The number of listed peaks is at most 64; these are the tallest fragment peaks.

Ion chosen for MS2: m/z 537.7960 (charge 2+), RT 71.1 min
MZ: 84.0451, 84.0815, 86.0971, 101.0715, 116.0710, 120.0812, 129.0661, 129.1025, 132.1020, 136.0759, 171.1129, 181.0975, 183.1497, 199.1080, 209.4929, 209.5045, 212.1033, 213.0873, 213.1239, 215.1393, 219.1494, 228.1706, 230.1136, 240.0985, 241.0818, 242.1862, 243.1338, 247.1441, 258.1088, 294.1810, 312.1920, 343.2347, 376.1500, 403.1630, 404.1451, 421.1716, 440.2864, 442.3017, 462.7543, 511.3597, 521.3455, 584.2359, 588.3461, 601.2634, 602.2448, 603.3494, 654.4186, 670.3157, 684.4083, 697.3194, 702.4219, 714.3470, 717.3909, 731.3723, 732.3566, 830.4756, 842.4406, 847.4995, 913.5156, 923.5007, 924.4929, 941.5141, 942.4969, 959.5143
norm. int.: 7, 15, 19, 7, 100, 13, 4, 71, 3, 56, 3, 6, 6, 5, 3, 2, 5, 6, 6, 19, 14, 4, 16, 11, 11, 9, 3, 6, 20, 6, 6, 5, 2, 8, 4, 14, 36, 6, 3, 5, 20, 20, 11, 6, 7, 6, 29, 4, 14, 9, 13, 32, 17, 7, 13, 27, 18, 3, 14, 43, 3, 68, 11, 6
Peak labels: 116.07 y1 +P; 215.14 y2 +V; 343.23 y3 +K; 654.42 y6 +PTL; 258.11 b2 +QE; 421.17 b3 +Y; 732.36 b6 +PTL; 959.51 b8 +KV; 240.10 b2-H2O; 241.08 b2-NH3; 403.16 b3-H2O; 404.15 b3-NH3; 601.26 b5-H2O; 602.24 b5-NH3; 714.35 b6-H2O; 842.44 b7-H2O; 941.51 b8-H2O; 942.50 b8-NH3; 101.07 a1; 230.11 a2; 171.11 int. PT-CO; 181.10 int. PT-H2O; 199.11 int. PT; 228.17 int. KV; 242.19 int. LK; 294.18 int. PTL-H2O; 312.19 int. PTL; 440.29 int. PTLK; 442.30 int. TLKV; 84.05 imm. E-H2O; 84.08 imm. K-NH3; 86.10 imm. L/I; 136.08 imm. Y
Candidate sequences:
1. QEYPTLKVP | 99%
Elemental formula: C50H79N11O15
Theoretical neutral mass: 1073.5757 Da
Bonds covered: 5 of 8
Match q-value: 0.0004
Protein: E3 ubiquitin-protein transferase MAEA (MAEA, Q7L5Y9)

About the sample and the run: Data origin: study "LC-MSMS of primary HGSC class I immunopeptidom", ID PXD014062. Sample origin: Homo sapiens. Experimental condition: material: ovarian tumor tissue; clinical group: high-grade serous ovarian carcinoma; extract: MHC class I immunoprecipitated peptides (W6/32). The peptides under study were measured in the absence of a protease digestion step. Acquisition instrument: Q Exactive HF.